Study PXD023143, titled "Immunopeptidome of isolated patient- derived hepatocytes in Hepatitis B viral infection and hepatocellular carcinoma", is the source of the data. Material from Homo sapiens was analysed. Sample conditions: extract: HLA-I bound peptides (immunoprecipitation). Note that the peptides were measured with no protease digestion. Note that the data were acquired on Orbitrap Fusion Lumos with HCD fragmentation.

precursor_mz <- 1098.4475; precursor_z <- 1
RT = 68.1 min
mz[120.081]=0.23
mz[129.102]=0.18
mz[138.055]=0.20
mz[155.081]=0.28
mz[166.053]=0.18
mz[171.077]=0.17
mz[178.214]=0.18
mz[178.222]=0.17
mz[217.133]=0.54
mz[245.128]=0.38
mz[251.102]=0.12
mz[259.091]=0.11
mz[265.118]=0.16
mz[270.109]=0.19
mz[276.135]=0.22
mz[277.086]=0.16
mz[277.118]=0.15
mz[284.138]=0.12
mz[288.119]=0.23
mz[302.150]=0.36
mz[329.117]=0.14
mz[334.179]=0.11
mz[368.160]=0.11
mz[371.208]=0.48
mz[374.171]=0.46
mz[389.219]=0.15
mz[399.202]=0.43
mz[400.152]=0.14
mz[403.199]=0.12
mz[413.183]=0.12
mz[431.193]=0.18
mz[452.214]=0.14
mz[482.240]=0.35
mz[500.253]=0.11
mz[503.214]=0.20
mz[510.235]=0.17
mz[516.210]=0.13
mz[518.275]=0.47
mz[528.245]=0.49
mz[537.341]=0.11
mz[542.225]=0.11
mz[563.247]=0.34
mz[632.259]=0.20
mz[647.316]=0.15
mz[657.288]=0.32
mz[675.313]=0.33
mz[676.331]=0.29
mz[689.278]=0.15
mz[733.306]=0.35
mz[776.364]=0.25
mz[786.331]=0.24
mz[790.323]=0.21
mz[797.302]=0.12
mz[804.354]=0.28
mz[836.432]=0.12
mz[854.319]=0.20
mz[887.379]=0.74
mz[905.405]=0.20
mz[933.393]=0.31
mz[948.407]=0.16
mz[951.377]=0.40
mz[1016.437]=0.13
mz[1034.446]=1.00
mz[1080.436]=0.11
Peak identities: 166.053 is y1 | 797.302 is y6 | 854.319 is y7 | 951.377 is y8 | 245.128 is b2 | 302.150 is b3 | 399.202 is b4 | 675.313 is b6 | 804.354 is b7 | 933.393 is b8 | 277.086 is y2-18 | 733.306 is y6-64 | 790.323 is y7-64 | 887.379 is y8-64 | 217.133 is a2 | 371.208 is a4 | 647.316 is a6 | 776.364 is a7 | 905.405 is a8 | 1034.446 is parent-64 | 1080.436 is parent-18 | 374.171 is internal-PFE | 431.193 is internal-GPFE | 503.214 is internal-PFEE | 528.245 is internal-PGPFE | 632.259 is internal-PFEEE | 657.288 is internal-PGPFEE | 120.081 is imm(F)
Assignment: FPGPFEEEM(ox)
Reliability: 90%
Runners-up: FPGPEFEEM(ox), 10%
Modifications: oxidation on M9 | Theoretical neutral mass: 1097.4376 Da | Bonds covered: 7 of 8 | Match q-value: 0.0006 | Protein match: Acid ceramidase (ASAH1, Q13510) | Residues: 108-116 | Organism: Homo sapiens | Neutral mass: 1097.440 Da | Order not fixed by the main ion series: F5-E6